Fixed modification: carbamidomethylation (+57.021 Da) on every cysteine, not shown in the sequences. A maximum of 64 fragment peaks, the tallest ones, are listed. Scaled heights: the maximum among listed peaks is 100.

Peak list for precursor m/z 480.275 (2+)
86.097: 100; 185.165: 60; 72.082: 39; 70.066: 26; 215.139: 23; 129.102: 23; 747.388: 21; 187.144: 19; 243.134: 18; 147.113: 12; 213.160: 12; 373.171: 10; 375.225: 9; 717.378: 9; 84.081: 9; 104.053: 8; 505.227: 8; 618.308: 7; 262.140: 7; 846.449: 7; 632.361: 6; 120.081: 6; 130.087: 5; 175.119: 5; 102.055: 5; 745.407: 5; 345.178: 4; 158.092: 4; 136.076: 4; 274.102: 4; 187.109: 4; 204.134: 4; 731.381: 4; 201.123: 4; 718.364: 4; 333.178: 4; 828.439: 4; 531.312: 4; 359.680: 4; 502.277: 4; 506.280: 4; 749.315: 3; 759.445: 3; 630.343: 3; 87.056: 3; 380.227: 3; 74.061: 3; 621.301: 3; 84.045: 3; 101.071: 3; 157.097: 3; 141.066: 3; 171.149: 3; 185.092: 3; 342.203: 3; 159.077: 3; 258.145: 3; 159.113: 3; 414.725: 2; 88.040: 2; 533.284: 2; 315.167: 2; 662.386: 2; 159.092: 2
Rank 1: LVDTGVIDK (secure, 99%)
Modifications: none; Elemental formula: C42H74N10O15; Calculated mass: 958.5335 Da; Explained intensity: 60%; Backbone bonds with an ion: 7 of 8; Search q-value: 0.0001; Organism: Myxococcus xanthus
Marked peaks:
86.097: 100 <immonium L/I>; 185.165: 60 <a2>; 72.082: 39 <immonium V>; 70.066: 26 <?>; 215.139: 23 <?>; 129.102: 23 <y1-H2O>; 747.388: 21 <y7>; 187.144: 19 <?>; 243.134: 18 <?>; 147.113: 12 <y1>; 213.160: 12 <b2>; 373.171: 10 <internal VDTG>; 375.225: 9 <y3>; 717.378: 9 <?>; 84.081: 9 <immonium K-NH3>; 104.053: 8 <?>; 505.227: 8 <?>; 618.308: 7 <?>; 262.140: 7 <y2>; 846.449: 7 <y8>; 632.361: 6 <y6>; 120.081: 6 <?>; 130.087: 5 <y1-NH3>; 175.119: 5 <?>; 102.055: 5 <?>; 745.407: 5 <?>; 345.178: 4 <?>; 158.092: 4 <?>; 136.076: 4 <?>; 274.102: 4 <internal DTG>; 187.109: 4 <?>; 204.134: 4 <?>; 731.381: 4 <?>; 201.123: 4 <?>; 718.364: 4 <?>; 333.178: 4 <?>; 828.439: 4 <y8-H2O>; 531.312: 4 <y5>; 359.680: 4 <?>; 502.277: 4 <?>; 506.280: 4 <?>; 749.315: 3 <?>; 759.445: 3 <?>; 630.343: 3 <?>; 87.056: 3 <?>; 380.227: 3 <?>; 74.061: 3 <immonium T>; 621.301: 3 <?>; 84.045: 3 <?>; 101.071: 3 <?>; 157.097: 3 <internal GV>; 141.066: 3 <internal TG-H2O>; 171.149: 3 <?>; 185.092: 3 <?>; 342.203: 3 <?>; 159.077: 3 <internal TG>; 258.145: 3 <internal TGV>; 159.113: 3 <?>; 414.725: 2 <y8-H2O++>; 88.040: 2 <immonium D>; 533.284: 2 <?>; 315.167: 2 <?>; 662.386: 2 <?>; 159.092: 2 <?>

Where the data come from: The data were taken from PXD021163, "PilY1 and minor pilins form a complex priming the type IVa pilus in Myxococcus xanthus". Origin (species): Myxococcus xanthus DK 1622. Recorded for this sample: strain: DK1622 derivative. For digestion, trypsin was used. Measurements were performed with Q Exactive as the instrument.